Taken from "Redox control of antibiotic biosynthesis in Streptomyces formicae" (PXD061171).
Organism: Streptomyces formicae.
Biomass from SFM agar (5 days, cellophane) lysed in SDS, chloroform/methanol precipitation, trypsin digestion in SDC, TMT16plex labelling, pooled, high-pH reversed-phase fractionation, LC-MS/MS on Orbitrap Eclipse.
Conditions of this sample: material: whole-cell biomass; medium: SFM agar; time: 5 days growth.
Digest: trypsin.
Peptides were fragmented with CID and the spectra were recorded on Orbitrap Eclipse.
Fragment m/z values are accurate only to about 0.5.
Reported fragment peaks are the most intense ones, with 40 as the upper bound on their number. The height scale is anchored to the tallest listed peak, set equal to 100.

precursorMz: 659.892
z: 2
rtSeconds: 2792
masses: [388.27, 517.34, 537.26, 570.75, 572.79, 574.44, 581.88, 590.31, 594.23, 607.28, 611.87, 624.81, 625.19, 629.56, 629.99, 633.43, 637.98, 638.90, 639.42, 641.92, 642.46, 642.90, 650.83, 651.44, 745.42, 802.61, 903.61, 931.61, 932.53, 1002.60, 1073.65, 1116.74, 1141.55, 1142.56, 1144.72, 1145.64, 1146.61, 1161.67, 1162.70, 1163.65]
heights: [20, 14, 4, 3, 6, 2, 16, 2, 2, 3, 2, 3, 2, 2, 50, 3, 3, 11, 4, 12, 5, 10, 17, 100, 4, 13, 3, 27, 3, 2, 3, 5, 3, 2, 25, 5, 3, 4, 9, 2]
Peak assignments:
| m/z | ion |
|---|---|
| 388.27 | y4 |
| 517.34 | y5 +E |
| 745.42 | y7 +VE |
| 574.44 | b2 +(tmtpro)-LR |
| 802.61 | b4 +VE |
| 931.61 | b5 +E |
| 1002.60 | b6 +A |
| 1073.65 | b7 +A |
| 1144.72 | b8 +A |
| 903.61 | a5 |
| 1116.74 | a8 |
| 650.83 | precursor-H2O++ |
| 932.53 | b5 13C |
| 1145.64 | b8 13C |
Top hit: (tmtpro)-LRVEEAAAR [0.99]
Calculated monoisotopic mass: 1317.7689 Da
Matched intensity: 35%
Cleavages seen: 6 of 8
Measured neutral mass: 1317.769 Da
Residues the ladder does not order: L1-R2, V3-E4